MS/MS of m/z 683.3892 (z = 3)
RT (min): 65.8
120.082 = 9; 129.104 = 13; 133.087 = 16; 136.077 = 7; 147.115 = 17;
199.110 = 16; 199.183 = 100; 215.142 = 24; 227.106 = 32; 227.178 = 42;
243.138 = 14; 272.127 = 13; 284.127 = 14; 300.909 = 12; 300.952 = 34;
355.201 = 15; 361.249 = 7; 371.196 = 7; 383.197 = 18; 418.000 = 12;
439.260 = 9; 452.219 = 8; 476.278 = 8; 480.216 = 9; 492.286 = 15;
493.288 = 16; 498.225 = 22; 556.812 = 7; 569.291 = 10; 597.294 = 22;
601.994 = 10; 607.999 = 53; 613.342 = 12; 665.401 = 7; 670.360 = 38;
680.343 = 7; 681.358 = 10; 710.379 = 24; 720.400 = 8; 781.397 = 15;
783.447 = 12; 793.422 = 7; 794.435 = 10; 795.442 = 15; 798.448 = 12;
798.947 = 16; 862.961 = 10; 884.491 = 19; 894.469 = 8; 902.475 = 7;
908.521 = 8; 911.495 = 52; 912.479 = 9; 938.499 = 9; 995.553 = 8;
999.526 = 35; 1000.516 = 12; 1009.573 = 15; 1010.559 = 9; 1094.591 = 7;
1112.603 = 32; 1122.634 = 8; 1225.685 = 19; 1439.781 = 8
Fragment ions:
129.104 → y1-H2O
147.115 → y1
199.110 → internal PE-CO
199.183 → a2
215.142 → internal TI
227.106 → internal PE
227.178 → b2
272.127 → internal GVD
284.127 → internal PEG
361.249 → y3
371.196 → internal GVDV
383.197 → internal PEGV
476.278 → y4
492.286 → b5-H2O
498.225 → internal PEGVD
556.812 → y10 2+
597.294 → internal PEGVDV
607.999 → y17 3+
613.342 → y5
670.360 → y6
720.400 → y13 2+
783.447 → y7
798.448 → y15 2+
798.947 → y15 2+ iso1
862.961 → y16 2+
884.491 → y8
911.495 → y17 2+
999.526 → y9
1094.591 → y10-H2O
1112.603 → y10
1225.685 → y11
1439.781 → y13
Interpretation: IIPEGVDVILDTIGHDTLK (prob. 99%)
Modifications: none
Elemental formula: C92H154N22O30
Mass error: +12.5 ppm
Matched intensity: 66%
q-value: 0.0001
Precursor neutral mass: 2047.146 Da

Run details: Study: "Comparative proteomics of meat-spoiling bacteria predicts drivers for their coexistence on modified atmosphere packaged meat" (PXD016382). Sample details: material: bacterial cells; medium: meat simulation medium; time: exponential growth phase. Protein digestion was performed with trypsin. Acquisition: HCD on Q Exactive HF-X.